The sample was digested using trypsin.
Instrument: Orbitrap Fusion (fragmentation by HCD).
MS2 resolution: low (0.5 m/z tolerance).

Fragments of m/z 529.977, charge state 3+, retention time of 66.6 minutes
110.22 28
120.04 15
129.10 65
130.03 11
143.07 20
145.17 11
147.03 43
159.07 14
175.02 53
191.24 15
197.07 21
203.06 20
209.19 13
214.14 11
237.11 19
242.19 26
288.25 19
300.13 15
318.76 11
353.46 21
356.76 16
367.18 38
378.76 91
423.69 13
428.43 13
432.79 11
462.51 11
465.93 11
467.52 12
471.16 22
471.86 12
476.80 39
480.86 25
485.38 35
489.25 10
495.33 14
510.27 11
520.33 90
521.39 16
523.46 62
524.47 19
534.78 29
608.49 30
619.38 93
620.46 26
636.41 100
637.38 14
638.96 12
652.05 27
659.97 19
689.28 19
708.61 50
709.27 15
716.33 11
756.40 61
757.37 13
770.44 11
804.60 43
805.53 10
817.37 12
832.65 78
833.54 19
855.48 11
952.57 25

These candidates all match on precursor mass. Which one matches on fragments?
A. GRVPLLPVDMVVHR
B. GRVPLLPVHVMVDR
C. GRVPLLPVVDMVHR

It is B, GRVPLLPVHVMVDR.

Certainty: 99%
Annotated peaks: 110.22 is immonium H; 175.02 is y1; 214.14 is b2; 318.76 is b6^2+; 367.18 is b7^2+; 378.76 is y6^2+; 428.43 is y7^2+; 476.80 is y8^2+; 485.38 is b9^2+; 520.33 is y4; 521.39 is y4 iso1; 523.46 is b5; 524.47 is b5 iso1; 608.49 is a6; 619.38 is y5; 620.46 is y5 iso1; 636.41 is b6; 637.38 is b6 iso1; 756.40 is y6; 757.37 is y6 iso1; 832.65 is b8; 833.54 is b8 iso1; 855.48 is y7; 952.57 is y8